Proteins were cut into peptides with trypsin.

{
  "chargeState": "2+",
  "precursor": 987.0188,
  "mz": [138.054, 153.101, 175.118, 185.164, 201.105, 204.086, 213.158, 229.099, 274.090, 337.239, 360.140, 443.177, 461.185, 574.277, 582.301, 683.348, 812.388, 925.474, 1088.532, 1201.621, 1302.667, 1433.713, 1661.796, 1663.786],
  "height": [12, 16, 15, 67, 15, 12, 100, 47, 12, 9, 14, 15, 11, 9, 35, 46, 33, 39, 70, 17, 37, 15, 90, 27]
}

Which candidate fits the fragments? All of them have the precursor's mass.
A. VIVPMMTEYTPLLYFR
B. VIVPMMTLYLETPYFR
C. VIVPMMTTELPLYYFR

Answer: B

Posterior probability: 99%
Annotation: y1 (175.118); y4 (582.301); y5 (683.348); y6 (812.388); y7 (925.474); y8 (1088.532); y9 (1201.621); y10 (1302.667); y11 (1433.713); y13 (1661.796); b2 (213.158); a2 (185.164); PM-CO internal (201.105); PM internal (229.099); PMM internal (360.140); PMMT internal (461.185)